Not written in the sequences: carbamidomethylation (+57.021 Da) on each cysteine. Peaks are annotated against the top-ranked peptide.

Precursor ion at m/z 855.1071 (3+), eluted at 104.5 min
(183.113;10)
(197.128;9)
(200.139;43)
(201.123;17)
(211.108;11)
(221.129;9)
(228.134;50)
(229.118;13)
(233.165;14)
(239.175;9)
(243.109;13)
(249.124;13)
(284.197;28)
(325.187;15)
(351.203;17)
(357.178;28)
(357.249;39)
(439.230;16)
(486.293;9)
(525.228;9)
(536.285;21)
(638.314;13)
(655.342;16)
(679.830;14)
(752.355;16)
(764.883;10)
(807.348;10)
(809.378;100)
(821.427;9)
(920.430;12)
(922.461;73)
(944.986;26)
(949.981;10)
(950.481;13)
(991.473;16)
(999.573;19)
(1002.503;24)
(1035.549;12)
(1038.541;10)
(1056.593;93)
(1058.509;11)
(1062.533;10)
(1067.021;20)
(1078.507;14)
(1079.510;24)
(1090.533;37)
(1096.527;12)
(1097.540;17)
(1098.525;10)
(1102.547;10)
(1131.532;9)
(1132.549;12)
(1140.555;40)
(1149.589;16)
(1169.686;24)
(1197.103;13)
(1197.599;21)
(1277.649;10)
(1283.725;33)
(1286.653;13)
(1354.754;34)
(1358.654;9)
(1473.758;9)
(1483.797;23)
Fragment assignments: 351.20 = y3, 536.29 = y5, 752.36 = y7, 809.38 = y8, 922.46 = y9, 1035.55 = y10, 1149.59 = y11, 1277.65 = y12, 1473.76 = y14, 944.99 = y17^2+, 1002.50 = y18^2+, 1067.02 = y19^2+, 1140.56 = y20^2+, 1197.10 = y21^2+, 284.20 = b3, 991.47 = b8, 1090.53 = b9, 1286.65 = b11, 764.88 = b13^2+, 821.43 = b14^2+, 1058.51 = y19-NH3^2+, 1062.53 = a9, 197.13 = int VP, 200.14 = int VQ-CO, 228.13 = int VQ, 243.11 = int QN, 325.19 = int PVQ, 439.23 = int PVQN, 1197.60 = y21^2+ isotope
Likeliest peptide: AVIFEDCRVPVQNLIGSEGQGFK [very high, 99%]
PTMs: only the fixed ones
Theoretical neutral mass: 2562.2901 Da
Precursor error: +3.7 ppm
Intensity explained: 53%
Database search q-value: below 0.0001
Protein's organism: Nematostella vectensis
Precursor neutral mass: 2562.299 Da

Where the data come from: Sample species: Nematostella vectensis. Peptides were produced with trypsin as the protease. Fragmentation: HCD; instrument: Q Exactive.